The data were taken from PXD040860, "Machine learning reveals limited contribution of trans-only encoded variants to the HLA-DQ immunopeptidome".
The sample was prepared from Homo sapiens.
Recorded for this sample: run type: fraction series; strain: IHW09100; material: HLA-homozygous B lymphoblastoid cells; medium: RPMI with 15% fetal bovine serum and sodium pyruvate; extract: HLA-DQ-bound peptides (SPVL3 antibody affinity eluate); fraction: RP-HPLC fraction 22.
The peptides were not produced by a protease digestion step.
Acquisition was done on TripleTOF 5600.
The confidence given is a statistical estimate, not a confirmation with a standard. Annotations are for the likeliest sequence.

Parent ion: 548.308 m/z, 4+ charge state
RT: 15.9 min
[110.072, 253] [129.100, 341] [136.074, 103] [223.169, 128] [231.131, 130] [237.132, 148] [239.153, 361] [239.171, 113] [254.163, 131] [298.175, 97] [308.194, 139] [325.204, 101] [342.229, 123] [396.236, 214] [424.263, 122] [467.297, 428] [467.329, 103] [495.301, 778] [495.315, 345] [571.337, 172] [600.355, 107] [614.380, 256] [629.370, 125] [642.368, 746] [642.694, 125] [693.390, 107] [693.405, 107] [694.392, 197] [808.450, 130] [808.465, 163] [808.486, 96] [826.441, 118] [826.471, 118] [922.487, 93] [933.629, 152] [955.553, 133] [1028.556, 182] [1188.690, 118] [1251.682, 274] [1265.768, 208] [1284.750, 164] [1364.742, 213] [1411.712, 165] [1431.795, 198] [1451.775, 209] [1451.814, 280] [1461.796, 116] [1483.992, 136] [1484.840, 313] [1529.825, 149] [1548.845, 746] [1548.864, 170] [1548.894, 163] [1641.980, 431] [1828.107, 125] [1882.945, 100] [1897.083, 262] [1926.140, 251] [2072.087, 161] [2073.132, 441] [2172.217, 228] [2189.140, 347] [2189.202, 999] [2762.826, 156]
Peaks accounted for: {"y12": 1364.742, "y13 +S": 1451.775, "y14 +P": 1548.845, "b3 +APR": 325.204, "b4 +A": 396.236, "b5 +V": 495.301, "b6 +F": 642.368, "b8 +PS": 826.471, "b12": 1251.682, "b15 +PRH": 1641.980, "b18 +QGV": 1926.140, "b18³⁺": 642.694, "b19 +M[Oxidation]": 2073.132, "y14-CH4SO": 1484.840, "b5-H2O²⁺": 239.153, "b8-H2O": 808.450, "b9-NH3": 922.487, "b19-NH3²⁺": 1028.556, "a6": 614.380, "internal PSI": 298.175, "internal PRAV": 424.263, "internal PRAVF": 571.337, "Imm-H": 110.072}
Match: APRAVFPSIVGRPRHQGVM[Oxidation]V (almost certain, 98%)
PTMs: oxidation on M19 | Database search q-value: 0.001 | Observed mass: 2189.203 Da | Order taken from the database: A1-R3, I9-R12, P13-H15, Q16-V18